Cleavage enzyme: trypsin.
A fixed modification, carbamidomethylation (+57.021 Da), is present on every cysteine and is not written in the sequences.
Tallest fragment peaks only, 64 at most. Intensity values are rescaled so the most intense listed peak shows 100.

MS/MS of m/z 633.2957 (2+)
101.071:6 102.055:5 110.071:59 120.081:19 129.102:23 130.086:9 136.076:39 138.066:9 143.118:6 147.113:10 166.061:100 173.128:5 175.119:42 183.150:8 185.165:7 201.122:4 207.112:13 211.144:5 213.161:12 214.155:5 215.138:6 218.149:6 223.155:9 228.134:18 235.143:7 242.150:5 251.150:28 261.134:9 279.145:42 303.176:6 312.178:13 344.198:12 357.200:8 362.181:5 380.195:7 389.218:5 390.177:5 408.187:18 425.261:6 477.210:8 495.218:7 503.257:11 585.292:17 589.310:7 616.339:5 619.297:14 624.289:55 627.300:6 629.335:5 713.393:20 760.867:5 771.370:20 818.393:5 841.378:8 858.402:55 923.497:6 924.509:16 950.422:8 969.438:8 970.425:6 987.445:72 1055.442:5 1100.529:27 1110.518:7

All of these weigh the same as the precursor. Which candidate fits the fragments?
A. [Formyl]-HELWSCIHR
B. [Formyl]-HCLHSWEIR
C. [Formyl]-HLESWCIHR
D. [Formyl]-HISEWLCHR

C. Per candidate, the matched b and y ions number 8 for A, 3 for B, 12 for C and 9 for D.

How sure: 90%
Peaks accounted for: b1 at 166.061; y7 at 987.445; imm(H) at 110.071; y6 at 858.402; precursor-H2O++ at 624.289; b2 at 279.145; y1 at 175.119; a2 at 251.150; y8 at 1100.529; y5 at 771.370; b3 at 408.187; y4 at 585.292; y2 at 312.178; b2-H2O at 261.134; a1 at 138.066; y7-H2O at 969.438; y6-NH3 at 841.378; b4-H2O at 477.210; a3 at 380.195; b4 at 495.218; y3 at 425.261; y7-NH3 at 970.425; b3-H2O at 390.177; imm(E) at 102.055